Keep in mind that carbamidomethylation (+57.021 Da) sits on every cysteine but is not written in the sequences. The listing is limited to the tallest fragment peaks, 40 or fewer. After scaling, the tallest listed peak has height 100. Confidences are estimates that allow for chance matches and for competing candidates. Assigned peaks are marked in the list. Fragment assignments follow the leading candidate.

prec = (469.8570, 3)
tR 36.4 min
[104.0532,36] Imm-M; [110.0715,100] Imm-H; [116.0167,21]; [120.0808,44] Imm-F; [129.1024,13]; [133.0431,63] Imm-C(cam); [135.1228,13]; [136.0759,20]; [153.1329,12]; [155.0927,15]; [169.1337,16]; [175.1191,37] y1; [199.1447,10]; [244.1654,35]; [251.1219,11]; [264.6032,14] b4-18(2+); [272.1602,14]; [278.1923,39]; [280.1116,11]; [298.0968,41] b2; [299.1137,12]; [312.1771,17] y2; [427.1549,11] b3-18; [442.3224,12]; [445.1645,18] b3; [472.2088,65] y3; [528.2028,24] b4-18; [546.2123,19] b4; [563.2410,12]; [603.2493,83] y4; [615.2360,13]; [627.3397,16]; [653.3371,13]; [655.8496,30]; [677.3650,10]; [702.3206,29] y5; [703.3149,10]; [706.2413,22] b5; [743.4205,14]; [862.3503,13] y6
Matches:
  HCFTCVMCHR - confident, 99%
PTMs: only the fixed ones
Molecular formula: C56H86N20O15S4
Calculated mass: 1406.5464 Da
Precursor error: +1.9 ppm
Matched intensity: 63%
Bonds covered: 8 of 9
Protein's organism: Homo sapiens

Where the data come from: The sample was obtained from Homo sapiens. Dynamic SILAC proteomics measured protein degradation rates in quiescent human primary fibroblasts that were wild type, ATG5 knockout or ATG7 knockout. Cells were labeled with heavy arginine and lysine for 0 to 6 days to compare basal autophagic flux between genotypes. Conditions of this sample: strain: HCA2-hTert; material: primary fibroblasts; genotype: ATG7 knockout; treatment: heavy SILAC labeling (13C6 Arg, 13C6 Lys); time: 2 days of labeling; medium: SILAC MEM with 15% dialyzed FBS; setting: confluent quiescent culture. The fragments were produced by HCD.